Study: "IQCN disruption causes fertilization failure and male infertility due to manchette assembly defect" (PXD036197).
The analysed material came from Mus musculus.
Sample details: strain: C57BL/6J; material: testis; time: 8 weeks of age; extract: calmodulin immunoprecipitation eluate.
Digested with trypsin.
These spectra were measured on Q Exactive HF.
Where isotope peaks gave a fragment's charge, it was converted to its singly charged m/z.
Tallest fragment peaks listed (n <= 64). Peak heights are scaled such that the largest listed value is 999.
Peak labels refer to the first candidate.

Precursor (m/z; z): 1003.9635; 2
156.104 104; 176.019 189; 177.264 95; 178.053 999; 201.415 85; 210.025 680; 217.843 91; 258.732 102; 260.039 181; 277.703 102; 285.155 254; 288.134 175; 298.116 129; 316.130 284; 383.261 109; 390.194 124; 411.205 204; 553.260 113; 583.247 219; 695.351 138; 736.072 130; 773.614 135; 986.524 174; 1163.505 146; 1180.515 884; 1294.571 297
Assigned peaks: 390.194 [y3], 553.260 [y4], 1180.515 [y11], 1294.571 [y12], 316.130 [b2], 1163.505 [y11-NH3], 298.116 [b2-H2O], 411.205 [b3-H2O], 583.247 [b5-NH3], 695.351 [b6-H2O], 288.134 [a2], 285.155 [internal IGN]
Top candidate: EWIGNINPSNGGTNYNEK
Assignment confidence: high, 90%
Modified residues: none | Intensity explained: 48% | Backbone bonds with an ion: 5 of 17 | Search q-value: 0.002 | Measured neutral mass: 2005.912 Da | Cleavage: one end was not made by the enzyme | Order not fixed by the main ion series: E1-W2, I3-I6, P8-N14, N16-K18